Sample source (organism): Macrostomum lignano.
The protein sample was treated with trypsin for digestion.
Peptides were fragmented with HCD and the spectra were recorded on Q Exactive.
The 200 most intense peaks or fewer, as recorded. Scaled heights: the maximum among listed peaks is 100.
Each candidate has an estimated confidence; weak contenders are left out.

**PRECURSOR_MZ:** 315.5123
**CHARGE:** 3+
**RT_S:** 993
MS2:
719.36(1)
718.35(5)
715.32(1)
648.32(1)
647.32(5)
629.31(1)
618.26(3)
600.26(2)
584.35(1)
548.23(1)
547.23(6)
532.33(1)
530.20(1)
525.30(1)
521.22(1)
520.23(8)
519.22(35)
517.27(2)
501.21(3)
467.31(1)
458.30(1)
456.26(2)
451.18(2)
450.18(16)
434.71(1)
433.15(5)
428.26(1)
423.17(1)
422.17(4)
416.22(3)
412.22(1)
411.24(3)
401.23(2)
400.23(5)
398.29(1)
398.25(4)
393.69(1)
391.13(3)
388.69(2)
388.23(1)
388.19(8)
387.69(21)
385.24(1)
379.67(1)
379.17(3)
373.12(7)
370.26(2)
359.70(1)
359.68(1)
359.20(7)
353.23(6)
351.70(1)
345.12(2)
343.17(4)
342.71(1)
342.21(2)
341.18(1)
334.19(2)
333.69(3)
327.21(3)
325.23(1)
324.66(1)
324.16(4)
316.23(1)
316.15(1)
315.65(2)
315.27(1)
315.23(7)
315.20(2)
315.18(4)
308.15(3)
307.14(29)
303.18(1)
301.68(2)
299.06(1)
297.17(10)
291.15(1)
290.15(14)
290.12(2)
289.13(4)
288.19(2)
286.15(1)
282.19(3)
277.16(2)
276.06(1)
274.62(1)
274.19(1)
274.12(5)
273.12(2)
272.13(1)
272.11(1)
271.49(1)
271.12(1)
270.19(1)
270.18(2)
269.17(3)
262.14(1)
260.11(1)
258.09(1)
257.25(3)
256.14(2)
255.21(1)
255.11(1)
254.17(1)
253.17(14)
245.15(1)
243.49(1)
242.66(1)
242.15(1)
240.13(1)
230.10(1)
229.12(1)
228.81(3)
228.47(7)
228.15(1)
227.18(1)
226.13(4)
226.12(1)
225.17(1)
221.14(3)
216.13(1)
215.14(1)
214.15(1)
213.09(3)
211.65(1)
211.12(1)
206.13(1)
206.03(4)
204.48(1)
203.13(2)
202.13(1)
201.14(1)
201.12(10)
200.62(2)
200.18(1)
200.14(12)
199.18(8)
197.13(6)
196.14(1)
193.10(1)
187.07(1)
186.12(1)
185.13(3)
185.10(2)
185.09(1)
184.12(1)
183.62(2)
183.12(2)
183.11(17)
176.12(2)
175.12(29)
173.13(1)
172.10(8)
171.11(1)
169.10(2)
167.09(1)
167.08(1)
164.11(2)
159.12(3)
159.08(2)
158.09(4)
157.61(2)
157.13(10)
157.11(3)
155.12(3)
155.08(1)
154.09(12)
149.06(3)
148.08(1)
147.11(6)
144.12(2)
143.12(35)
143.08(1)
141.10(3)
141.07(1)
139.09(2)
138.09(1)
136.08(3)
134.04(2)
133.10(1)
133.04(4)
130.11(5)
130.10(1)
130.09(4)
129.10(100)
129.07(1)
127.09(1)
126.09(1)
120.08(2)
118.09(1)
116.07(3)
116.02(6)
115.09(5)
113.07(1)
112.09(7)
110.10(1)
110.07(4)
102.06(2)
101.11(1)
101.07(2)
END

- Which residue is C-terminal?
  K (lysine).

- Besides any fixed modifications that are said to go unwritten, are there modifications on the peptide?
  The answer is yes: carbamidomethylation on C7.

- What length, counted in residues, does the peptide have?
  It contains 8 residues.

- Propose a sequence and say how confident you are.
  ILAKPDC[Carbamidomethyl]K
Conf.: 99%

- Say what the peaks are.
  {"101.11": "Imm-K", "129.10": "y1-18", "130.09": "y1-17", "130.11": "y1-18 isotope", "133.04": "Imm-C(cam)", "147.11": "y1", "199.18": "a2", "200.18": "a2 isotope", "227.18": "b2", "260.11": "y4^2+", "289.13": "y2-18", "290.12": "y2-17", "307.14": "y2", "308.15": "y2 isotope", "324.16": "y5^2+", "324.66": "y5^2+ isotope", "359.68": "y6^2+", "416.22": "y7^2+", "422.17": "y3", "423.17": "y3 isotope", "501.21": "y4-18", "519.22": "y4", "520.23": "y4 isotope", "521.22": "y4 2nd isotope", "629.31": "y5-18", "647.32": "y5", "648.32": "y5 isotope", "718.35": "y6", "719.36": "y6 isotope"}

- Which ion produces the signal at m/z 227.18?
  The peak at m/z 227.18 is b2: the first 2 residues (IL), charge 1+.

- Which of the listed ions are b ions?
  b2.